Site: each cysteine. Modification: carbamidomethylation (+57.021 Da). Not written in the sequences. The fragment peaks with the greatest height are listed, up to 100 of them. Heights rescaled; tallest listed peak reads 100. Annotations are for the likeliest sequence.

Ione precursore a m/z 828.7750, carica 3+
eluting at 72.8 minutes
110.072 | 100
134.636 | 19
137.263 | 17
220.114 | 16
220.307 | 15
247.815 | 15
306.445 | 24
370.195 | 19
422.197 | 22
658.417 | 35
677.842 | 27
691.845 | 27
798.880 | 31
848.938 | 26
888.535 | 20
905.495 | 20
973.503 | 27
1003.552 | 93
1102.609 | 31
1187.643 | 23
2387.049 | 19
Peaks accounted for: 658.417 -> y6, 888.535 -> y8, 1003.552 -> y9, 1102.609 -> y10, 973.503 -> y18 2+, 691.845 -> b14 2+, 798.880 -> b16 2+, 422.197 -> b5-H2O, 110.072 -> imm(H)
Possible sequences:
1. [Gln->pyro-Glu]-QGIASVHLAAQEGHVDMVSLLLGR (prob. 0.60)
Precursor neutral mass: 2483.303 Da

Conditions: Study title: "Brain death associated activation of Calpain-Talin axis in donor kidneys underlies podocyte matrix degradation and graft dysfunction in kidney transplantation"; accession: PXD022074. The sample derives from Homo sapiens. Protease: trypsin. The experiment used Q Exactive HF as its mass spectrometer.